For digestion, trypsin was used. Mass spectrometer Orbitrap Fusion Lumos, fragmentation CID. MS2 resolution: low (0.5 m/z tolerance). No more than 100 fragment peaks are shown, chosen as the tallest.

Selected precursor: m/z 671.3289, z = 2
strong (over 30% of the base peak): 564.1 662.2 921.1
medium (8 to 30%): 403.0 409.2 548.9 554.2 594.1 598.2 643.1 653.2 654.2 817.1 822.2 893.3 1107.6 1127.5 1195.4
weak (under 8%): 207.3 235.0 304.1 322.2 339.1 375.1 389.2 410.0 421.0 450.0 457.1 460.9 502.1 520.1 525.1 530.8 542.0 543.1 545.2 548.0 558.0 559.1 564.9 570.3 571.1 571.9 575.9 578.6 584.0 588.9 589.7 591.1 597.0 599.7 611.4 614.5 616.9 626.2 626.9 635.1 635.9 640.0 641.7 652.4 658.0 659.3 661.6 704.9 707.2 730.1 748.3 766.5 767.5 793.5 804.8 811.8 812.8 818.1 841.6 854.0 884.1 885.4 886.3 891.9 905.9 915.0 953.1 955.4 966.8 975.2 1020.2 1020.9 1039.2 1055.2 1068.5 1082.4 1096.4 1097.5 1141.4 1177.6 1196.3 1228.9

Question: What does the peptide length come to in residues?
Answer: Its length is 12 residues.

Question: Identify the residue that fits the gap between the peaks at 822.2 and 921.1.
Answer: A gap of 98.9 fits valine (V), residue mass 99.1.

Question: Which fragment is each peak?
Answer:
235.0 b2
304.1 b3-H2O
403.0 b4-H2O
421.0 b4
450.0 y4
502.1 b5-H2O
554.2 y10^2
594.1 y6
662.2 parent-H2O^2
730.1 b6-H2O
822.2 y7
921.1 y8
1039.2 b9
1096.4 b10
1097.5 b10 M+1
1107.6 y10
1195.4 b11
1196.3 b11 M+1

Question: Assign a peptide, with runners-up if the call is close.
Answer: AYSVVC(nem)GSFGVK (prob. 0.99)

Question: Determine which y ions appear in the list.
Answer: y4, y6, y7, y8 and y10.

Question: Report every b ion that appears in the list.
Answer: b2, b4, b9, b10 and b11.

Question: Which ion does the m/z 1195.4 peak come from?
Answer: What appears at m/z 1195.4 is b11, namely the first 11 residues (AYSVVCGSFGV), charge 1+.